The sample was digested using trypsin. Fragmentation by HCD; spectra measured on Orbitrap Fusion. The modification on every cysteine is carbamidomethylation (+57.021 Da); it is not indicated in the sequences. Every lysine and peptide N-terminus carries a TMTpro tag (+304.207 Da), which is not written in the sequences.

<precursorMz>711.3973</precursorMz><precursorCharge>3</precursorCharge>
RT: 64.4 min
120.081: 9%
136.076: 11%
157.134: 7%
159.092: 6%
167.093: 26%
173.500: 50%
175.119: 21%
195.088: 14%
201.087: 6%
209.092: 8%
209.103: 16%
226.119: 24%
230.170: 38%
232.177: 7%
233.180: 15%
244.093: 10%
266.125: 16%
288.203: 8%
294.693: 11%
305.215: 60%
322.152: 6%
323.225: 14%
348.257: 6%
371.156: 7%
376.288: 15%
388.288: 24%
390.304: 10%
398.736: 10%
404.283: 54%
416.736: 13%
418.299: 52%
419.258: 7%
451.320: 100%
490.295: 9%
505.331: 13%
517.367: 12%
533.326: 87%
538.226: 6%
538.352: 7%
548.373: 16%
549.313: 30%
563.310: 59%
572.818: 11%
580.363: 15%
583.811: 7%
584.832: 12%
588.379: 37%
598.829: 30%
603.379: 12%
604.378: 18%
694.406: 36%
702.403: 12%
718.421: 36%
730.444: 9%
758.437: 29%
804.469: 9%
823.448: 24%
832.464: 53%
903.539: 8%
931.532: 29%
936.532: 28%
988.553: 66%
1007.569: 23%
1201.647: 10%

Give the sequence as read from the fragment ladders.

Given a precursor m/z of 711.3973 and a charge of 3+, the neutral mass equals 2131.170 Da.

Starting from water plus a proton (19.018), the y series reads from the C-terminus:
y1 451.320: +432.302 = K(+304.21)
y2 580.363: +129.043 = E
y3 694.406: +114.043 = N
y4 823.448: +129.042 = E
y5 936.532: +113.084 = L/I
y6 1007.569: +71.037 = A
y8 1201.647: +194.078 = a gap consistent with G + H
From the last y ion up to MH+: 930.53 = an unread stretch

b ions, from the N-terminus, starting at a proton (1.007):
b1 418.299: +417.292 = L/I with the terminal +304.21
b2 604.378: +186.079 = W
b3 718.421: +114.043 = N
b4 832.464: +114.043 = N
b5 931.532: +99.068 = V
b6 988.553: +57.021 = G

The complement of y 1007.569 lies 137.06 from b 988.553: H

Match: LWNNVGHALENEK, calculated mass 2131.167 Da. The mass differences alone cannot distinguish L from I.

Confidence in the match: near certain, 99%
Labelled peaks: y1+ (451.320), y2+ (580.363), y3+ (694.406), y4+ (823.448), y5+ (936.532), y6+ (1007.569), y7++ (572.818), y8+ (1201.647), b1+ (418.299), b2+ (604.378), b3+ (718.421), b4+ (832.464), b5+ (931.532), b6+ (988.553), b7++ (563.310), b8++ (598.829), a1+ (390.304), a4+ (804.469), a5+ (903.539), internal GH-CO (167.093), internal GH (195.088), internal HA (209.103), internal EN (244.093), internal GHA (266.125), Imm-W (159.092), whole tag (305.215)